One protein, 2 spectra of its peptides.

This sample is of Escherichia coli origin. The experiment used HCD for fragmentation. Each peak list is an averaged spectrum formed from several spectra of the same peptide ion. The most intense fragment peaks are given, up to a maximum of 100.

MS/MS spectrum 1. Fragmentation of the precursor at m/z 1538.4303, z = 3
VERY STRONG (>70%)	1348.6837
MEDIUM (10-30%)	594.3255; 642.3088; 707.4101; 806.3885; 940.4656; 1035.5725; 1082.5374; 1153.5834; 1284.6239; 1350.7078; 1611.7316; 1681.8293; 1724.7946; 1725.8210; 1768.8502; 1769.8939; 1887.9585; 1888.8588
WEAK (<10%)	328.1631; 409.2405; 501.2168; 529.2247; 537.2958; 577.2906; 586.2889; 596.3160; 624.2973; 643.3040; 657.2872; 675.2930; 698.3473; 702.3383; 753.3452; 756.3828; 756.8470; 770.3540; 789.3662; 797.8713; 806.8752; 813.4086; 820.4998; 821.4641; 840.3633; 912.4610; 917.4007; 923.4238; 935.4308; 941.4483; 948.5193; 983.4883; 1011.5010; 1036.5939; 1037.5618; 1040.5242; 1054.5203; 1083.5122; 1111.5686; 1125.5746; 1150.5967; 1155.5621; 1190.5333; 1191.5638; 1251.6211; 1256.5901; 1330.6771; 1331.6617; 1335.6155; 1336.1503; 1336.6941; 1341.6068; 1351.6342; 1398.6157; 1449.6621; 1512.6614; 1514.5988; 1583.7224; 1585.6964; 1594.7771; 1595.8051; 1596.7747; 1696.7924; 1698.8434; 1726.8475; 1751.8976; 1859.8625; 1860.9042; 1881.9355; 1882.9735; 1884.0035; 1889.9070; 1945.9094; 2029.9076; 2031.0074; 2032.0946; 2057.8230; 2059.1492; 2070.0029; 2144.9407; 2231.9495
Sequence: GAANDLRNQAAAMGGNVIYGISSPSQGMLSSFVPTDSQIIGQVYK
Assignment confidence: high
Peak identities: 1348.68 -> y12 | 594.33 -> y5 | 1724.79 -> b18 | 1284.62 -> b13 | 1725.82 -> b18 isotope | 1153.58 -> b12 | 707.41 -> y6 | 1035.57 -> y9 | 1768.85 -> y16 | 1082.54 -> b11 | 940.47 -> b9 | 1887.96 -> b19 | 806.39 -> b17++ | 1888.86 -> b38-NH3++ | 1611.73 -> b17 | 1681.83 -> y15 | 642.31 -> int. PTDSQI | 1011.50 -> b10 | 1594.78 -> b17-NH3 | 1726.85 -> b18 2nd isotope | 1512.66 -> b16 | 820.50 -> y7 | 1595.81 -> b17-NH3 isotope | 1583.72 -> b32++ | 2029.91 -> b41-H2O++ | 1881.94 -> y17 | 1331.66 -> y12-NH3 | 529.22 -> int. PTDSQ | 2070.00 -> y19 | 2144.94 -> b22 | 1191.56 -> y22++ | 1341.61 -> b14 | 1150.60 -> y10 | 409.24 -> y3 | 1256.59 -> a13 | 698.35 -> b7 | 1054.52 -> a11 | 643.30 -> int. PTDSQI isotope | 1251.62 -> y11 | 983.49 -> a10 | 948.52 -> y8 | 1125.57 -> a12 | 1398.62 -> b15 | 935.43 -> b19-H2O++ | 1330.68 -> y12-H2O | 912.46 -> a9 | 577.29 -> b12++ | 1751.90 -> y16-NH3 | 923.42 -> b9-NH3 | 797.87 -> b17-NH3++ | 756.85 -> b16++ | 537.30 -> y4

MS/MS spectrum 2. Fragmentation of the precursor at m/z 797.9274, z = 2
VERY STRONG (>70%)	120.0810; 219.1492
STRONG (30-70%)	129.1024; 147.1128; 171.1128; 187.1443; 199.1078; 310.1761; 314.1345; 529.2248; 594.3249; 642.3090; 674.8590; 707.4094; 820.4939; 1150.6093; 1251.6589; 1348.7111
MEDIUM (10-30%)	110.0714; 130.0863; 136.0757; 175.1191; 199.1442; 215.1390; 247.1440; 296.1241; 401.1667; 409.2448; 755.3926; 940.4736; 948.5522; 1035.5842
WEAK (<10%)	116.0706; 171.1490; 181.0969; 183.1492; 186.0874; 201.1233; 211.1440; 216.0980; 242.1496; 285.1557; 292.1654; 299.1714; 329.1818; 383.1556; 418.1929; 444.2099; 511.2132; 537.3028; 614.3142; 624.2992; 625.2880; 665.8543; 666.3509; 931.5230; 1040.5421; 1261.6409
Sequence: FVPTDSQIIGQVYK
Assignment confidence: high
Peak identities: 120.08 -> F immonium | 219.15 -> a2 | 674.86 -> y12++ | 594.32 -> y5 | 707.41 -> y6 | 1348.71 -> y12 | 1150.61 -> y10 | 310.18 -> y2 | 171.11 -> int. IG | 314.13 -> int. PTD | 147.11 -> y1 | 199.11 -> int. PT | 129.10 -> y1-H2O | 820.49 -> y7 | 642.31 -> int. PTDSQI | 529.22 -> int. PTDSQ | 1251.66 -> y11 | 136.08 -> Y immonium | 1035.58 -> y9 | 247.14 -> b2 | 409.24 -> y3 | 130.09 -> y1-NH3 | 401.17 -> int. PTDS | 296.12 -> int. PTD-H2O | 948.55 -> y8 | 666.35 -> y12-NH3++ | 216.10 -> int. SQ | 665.85 -> y12-H2O++ | 186.09 -> int. GQ | 299.17 -> int. IGQ | 329.18 -> int. SQI | 444.21 -> int. DSQI | 537.30 -> y4 | 285.16 -> int. GQV | 1040.54 -> b10-H2O | 931.52 -> y8-NH3 | 242.15 -> int. QI | 181.10 -> int. PT-H2O | 292.17 -> y2-H2O

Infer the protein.
Uncharacterized protein YjeI (yjeI, P0AF70).

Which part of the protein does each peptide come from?
GAANDLRNQAAAMGGNVIYGISSPSQGMLSSFVPTDSQIIGQVYK (70-114), FVPTDSQIIGQVYK (101-114).

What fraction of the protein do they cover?
38% of the sequence (45 out of 117 residues).